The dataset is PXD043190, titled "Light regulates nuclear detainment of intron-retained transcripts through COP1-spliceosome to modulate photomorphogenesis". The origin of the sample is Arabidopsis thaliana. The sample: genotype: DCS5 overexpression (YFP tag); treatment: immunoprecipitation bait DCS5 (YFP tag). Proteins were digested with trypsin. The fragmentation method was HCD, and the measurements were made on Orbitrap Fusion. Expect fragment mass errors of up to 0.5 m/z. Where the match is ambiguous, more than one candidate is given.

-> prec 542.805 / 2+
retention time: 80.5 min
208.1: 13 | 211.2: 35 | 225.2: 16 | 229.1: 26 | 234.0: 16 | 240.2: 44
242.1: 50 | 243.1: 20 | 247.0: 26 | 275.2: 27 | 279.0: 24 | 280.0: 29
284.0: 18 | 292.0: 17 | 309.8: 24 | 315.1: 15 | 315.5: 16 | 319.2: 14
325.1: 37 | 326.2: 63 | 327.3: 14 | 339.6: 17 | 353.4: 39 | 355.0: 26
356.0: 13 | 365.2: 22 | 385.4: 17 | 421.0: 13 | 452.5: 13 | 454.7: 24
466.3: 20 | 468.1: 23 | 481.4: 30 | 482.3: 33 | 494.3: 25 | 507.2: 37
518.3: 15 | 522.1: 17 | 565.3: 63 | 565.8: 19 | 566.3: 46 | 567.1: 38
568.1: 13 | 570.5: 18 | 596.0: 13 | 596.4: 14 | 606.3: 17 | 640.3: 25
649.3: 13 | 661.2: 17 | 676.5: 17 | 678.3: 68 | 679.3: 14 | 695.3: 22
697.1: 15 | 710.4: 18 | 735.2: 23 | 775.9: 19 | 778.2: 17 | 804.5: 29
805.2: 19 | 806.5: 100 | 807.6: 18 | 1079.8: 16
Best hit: LQPIDPAAIF (65%)
Observed mass: 1083.595 Da
Fragment ions:
208.1: 13 (unknown) | 211.2: 35 (unknown) | 225.2: 16 (unknown) | 229.1: 26 (unknown) | 234.0: 16 (unknown) | 240.2: 44 (unknown)
242.1: 50 (b_2+) | 243.1: 20 (unknown) | 247.0: 26 (unknown) | 275.2: 27 (unknown) | 279.0: 24 (y_2+) | 280.0: 29 (unknown)
284.0: 18 (unknown) | 292.0: 17 (unknown) | 309.8: 24 (unknown) | 315.1: 15 (unknown) | 315.5: 16 (unknown) | 319.2: 14 (unknown)
325.1: 37 (unknown) | 326.2: 63 (unknown) | 327.3: 14 (unknown) | 339.6: 17 (unknown) | 353.4: 39 (unknown) | 355.0: 26 (unknown)
356.0: 13 (unknown) | 365.2: 22 (unknown) | 385.4: 17 (unknown) | 421.0: 13 (y_4+) | 452.5: 13 (unknown) | 454.7: 24 (unknown)
466.3: 20 (unknown) | 468.1: 23 (unknown) | 481.4: 30 (unknown) | 482.3: 33 (unknown) | 494.3: 25 (unknown) | 507.2: 37 (unknown)
518.3: 15 (y_5+) | 522.1: 17 (unknown) | 565.3: 63 (unknown) | 565.8: 19 (unknown) | 566.3: 46 (unknown) | 567.1: 38 (unknown)
568.1: 13 (unknown) | 570.5: 18 (unknown) | 596.0: 13 (unknown) | 596.4: 14 (unknown) | 606.3: 17 (unknown) | 640.3: 25 (unknown)
649.3: 13 (unknown) | 661.2: 17 (unknown) | 676.5: 17 (unknown) | 678.3: 68 (unknown) | 679.3: 14 (unknown) | 695.3: 22 (unknown)
697.1: 15 (unknown) | 710.4: 18 (unknown) | 735.2: 23 (b_7+) | 775.9: 19 (unknown) | 778.2: 17 (unknown) | 804.5: 29 (unknown)
805.2: 19 (unknown) | 806.5: 100 (b_8+) | 807.6: 18 (b_8+ iso1) | 1079.8: 16 (unknown)